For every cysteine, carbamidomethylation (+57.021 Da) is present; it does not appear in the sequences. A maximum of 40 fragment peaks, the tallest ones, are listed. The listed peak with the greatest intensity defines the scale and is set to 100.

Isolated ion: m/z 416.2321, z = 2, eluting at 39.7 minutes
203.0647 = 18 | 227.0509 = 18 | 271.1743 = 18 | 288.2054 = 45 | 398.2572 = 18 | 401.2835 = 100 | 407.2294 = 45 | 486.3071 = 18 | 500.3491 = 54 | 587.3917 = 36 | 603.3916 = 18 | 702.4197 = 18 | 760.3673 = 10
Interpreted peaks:
- 288.2054: y2
- 587.3917: y5
- 702.4197: y6
- 407.2294: prec-H2O++
- 203.0647: int(DS)
Interpretation: [Acetyl]-SDSVILR
Conf.: confident, 99%
Modifications: acetylation on the N-terminus; Calculated mass: 830.4498 Da; Cleavages seen: 3 of 6; Neutral mass: 830.450 Da; Order taken from the database: S3-I5, L6-R7

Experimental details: Peptides were generated by digestion with trypsin.